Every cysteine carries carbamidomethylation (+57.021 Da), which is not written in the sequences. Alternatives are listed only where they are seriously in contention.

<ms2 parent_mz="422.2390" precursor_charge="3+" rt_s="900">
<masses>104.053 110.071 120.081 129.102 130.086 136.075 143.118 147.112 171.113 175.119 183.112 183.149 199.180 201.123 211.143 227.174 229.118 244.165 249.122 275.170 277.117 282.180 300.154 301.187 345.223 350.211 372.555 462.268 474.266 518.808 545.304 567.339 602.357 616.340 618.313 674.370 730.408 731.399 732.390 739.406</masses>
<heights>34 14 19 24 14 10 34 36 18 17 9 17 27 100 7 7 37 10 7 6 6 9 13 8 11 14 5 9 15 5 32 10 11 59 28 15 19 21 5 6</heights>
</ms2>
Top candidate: MPIAIHTEKPK
Conf.: almost certain, 99%
Formula: C57H97N15O15S
Theoretical neutral mass: 1263.7009 Da
Mass error: -4.5 ppm
Explained intensity: 22%
Observed mass: 1263.695 Da
What each peak is: {"104.05": "Imm-M", "110.07": "Imm-H", "129.10": "y1-H2O", "130.09": "y1-NH3", "147.11": "y1", "244.17": "y2", "462.27": "y8(2+)", "518.81": "y9(2+)", "567.34": "y10(2+)", "739.41": "y6"}

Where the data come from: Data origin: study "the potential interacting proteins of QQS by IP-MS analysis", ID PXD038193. Organism: Arabidopsis thaliana. Experimental condition: material: anthers; time: flower stage 12-15; genotype: QQS overexpression (35S:QQS-Flag); extract: anti-FLAG immunoprecipitation. Proteins were proteolysed with trypsin. The instrument was LTQ, and the fragmentation method was HCD.